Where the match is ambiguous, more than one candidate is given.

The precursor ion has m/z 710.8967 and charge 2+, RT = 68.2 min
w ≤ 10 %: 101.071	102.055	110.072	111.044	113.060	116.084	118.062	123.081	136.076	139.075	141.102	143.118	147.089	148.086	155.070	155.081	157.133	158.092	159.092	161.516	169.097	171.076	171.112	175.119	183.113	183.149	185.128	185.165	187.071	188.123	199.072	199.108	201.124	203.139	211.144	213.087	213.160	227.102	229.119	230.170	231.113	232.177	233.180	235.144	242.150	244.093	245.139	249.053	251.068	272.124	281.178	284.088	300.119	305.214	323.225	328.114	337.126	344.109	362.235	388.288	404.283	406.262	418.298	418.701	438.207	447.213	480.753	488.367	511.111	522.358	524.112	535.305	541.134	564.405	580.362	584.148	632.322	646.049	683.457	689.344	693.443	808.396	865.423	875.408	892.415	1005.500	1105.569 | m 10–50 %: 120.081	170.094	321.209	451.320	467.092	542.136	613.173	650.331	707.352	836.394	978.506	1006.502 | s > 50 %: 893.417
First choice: [TMTpro]-TEDGEGIVIAL
Conf.: firm, 99%
Monoisotopic mass: 1419.7782 Da
Matched intensity: 41%
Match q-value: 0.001
Taxon: Homo sapiens
Termini: one end was not made by the enzyme
Order not fixed by the main ion series: A10-L11
Identified fragments: E immonium = 102.055, y2-18 = 185.128, y2 = 203.139, internal GEG = 244.093, cleaved tag = 305.214, b1 = 406.262, b2 = 535.305, b3-18 = 632.322, b3 = 650.331, b4-18 = 689.344, b4 = 707.352, a5 = 808.396, b5 = 836.394, a6 = 865.423, b6-18 = 875.408, b6 = 893.417, a7 = 978.506, b7 = 1006.502, b8 = 1105.569

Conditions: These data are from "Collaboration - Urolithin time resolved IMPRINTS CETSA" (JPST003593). Taxonomy: Homo sapiens. HEK293 cells treated, heat-challenged (IMPRINTS-CETSA), soluble proteins digested, TMT16-labelled, pooled and fractionated offline; fractions analysed by LC-MS/MS on a Q Exactive. Conditions of this sample: strain: HEK293; material: cells; fraction: 2. The proteins were cleaved with trypsin. The fragmentation method was HCD, and the measurements were made on Q Exactive.